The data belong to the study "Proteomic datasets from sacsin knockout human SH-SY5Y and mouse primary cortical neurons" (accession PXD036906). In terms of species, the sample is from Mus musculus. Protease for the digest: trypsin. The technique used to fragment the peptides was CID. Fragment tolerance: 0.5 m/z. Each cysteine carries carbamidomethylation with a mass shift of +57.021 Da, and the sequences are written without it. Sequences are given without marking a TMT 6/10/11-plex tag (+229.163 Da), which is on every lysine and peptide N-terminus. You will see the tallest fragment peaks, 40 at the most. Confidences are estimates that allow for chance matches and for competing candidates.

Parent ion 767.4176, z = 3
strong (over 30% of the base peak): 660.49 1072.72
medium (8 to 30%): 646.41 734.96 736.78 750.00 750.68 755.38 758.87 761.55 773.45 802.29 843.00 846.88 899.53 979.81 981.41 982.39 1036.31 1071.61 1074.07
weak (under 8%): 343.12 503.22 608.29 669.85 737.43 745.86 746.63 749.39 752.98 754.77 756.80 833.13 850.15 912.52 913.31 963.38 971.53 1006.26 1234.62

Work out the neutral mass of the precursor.
Computed: 2299.231 Da. Method: (m/z − 1.00728) × 3.

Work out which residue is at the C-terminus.
Lysine, written K.

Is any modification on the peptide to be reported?
None to report.

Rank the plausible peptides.
LCIGECKPEFMTK
Match probability: 0.99

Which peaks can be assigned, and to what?
343.12,b1
503.22,b2
608.29,y3
660.49,b7^2+
669.85,y7^2+
737.43,y4-H2O
750.00,y8^2+
755.38,y4
761.55,precursor-H2O^3+
773.45,b9^2+
802.29,b5
843.00,y10^2+
846.88,b10^2+
899.53,y11^2+
912.52,b11^2+
979.81,y12^2+
981.41,y6
982.39,y6 isotope

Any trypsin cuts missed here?
Zero missed sites.

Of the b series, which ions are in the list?
b1, b2, b5, b7, b9, b10 and b11.

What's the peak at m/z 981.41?
m/z 981.41 is labelled y6, which refers to the last 6 residues (PEFMTK), charge 1+.